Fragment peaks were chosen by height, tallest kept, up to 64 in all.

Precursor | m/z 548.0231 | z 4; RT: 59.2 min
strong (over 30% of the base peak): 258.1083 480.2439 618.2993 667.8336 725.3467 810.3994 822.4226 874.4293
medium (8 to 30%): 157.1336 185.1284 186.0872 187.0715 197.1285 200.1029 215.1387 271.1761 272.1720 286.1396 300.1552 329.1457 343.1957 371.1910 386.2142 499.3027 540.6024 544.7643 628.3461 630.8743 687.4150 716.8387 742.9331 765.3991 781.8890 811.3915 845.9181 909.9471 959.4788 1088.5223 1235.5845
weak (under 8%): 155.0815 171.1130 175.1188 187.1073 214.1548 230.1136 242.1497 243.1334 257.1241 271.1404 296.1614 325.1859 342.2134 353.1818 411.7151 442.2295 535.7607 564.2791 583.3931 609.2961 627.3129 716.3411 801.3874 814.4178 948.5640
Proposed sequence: AGEIAGAGLDVFEHGHEINPR (99%)
Mods: none | Chemical formula: C95H145N29O31 | Explained intensity: 86% | Cleavages seen: 18 of 20 | Source protein: Glyoxylate reductase (Pden_1941, A1B3E0) | Protein positions: 266-286 | Organism: Paracoccus denitrificans | Observed mass: 2188.063 Da | Order not fixed by the main ion series: A1-E3
Peak labels: 157.1336 int(IA-CO), 171.1130 int(GL), 175.1188 y1, 185.1284 int(IA), 186.0872 int(GAG), 187.0715 int(GE), 200.1029 int(AGA), 215.1387 int(EI-CO), 230.1136 a3, 242.1497 int(IAG), 243.1334 int(EI), 257.1241 int(AGAG), 258.1083 b3, 272.1720 y2, 286.1396 int(GLD), 300.1552 int(GEI), 325.1859 int(INP), 343.1957 a4, 353.1818 b4-H2O, 371.1910 b4, 386.2142 y3, 411.7151 y7²⁺, 442.2295 b5, 480.2439 y8²⁺, 499.3027 y4, 535.7607 y9-H2O²⁺, 540.6024 y14³⁺, 544.7643 y9²⁺, 564.2791 y15³⁺, 609.2961 b8-H2O, 618.2993 y10²⁺, 627.3129 b8, 628.3461 y5, 667.8336 y11²⁺, 716.3411 y12-H2O²⁺, 716.8387 y12-NH3²⁺, 725.3467 y12²⁺, 765.3991 y6, 781.8890 y13²⁺, 801.3874 y14-H2O²⁺, 810.3994 y14²⁺, 822.4226 y7, 845.9181 y15²⁺, 874.4293 y16²⁺, 909.9471 y17²⁺, 959.4788 y8, 1088.5223 y9, 1235.5845 y10

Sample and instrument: The sample under study is from Paracoccus denitrificans SD1. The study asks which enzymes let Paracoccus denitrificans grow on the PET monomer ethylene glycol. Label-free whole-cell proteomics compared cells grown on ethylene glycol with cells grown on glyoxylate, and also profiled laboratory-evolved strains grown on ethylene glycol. The sample: material: cells. Protein cleavage by trypsin. Acquisition details: instrument Orbitrap Exploris 480, fragmentation HCD.